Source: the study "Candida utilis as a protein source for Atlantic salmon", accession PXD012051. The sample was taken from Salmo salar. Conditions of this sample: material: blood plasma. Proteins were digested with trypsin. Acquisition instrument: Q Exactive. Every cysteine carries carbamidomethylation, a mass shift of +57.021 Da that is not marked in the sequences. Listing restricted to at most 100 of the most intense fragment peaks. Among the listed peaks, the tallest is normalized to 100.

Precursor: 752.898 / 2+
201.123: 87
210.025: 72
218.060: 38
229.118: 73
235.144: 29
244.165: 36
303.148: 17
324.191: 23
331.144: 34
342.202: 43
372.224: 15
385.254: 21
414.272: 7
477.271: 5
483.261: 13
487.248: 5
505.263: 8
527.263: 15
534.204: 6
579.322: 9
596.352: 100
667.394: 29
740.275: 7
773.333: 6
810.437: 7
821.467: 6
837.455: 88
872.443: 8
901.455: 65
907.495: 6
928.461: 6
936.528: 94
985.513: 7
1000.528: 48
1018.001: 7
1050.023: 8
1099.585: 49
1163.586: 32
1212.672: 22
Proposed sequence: EVLYVM(ox)SAPNPLR (secure, 99%)
Modified residues: oxidation on M6; Formula: C67H109N17O20S; Calculated monoisotopic mass: 1503.7756 Da; Matched intensity: 70%; Backbone bonds with an ion: 7 of 12; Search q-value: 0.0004; Observed mass: 1503.781 Da
Annotation: 201.12: a2; 229.12: b2; 324.19: b3-H2O; 342.20: b3; 385.25: y3; 477.27: a4; 487.25: b4-H2O; 505.26: b4; 579.32: y5-NH3; 596.35: y5; 667.39: y6; 837.46: y8-CH4SO; 901.46: y8; 936.53: y9-CH4SO; 1000.53: y9; 1099.59: y10-CH4SO; 1163.59: y10; 1212.67: y11-CH4SO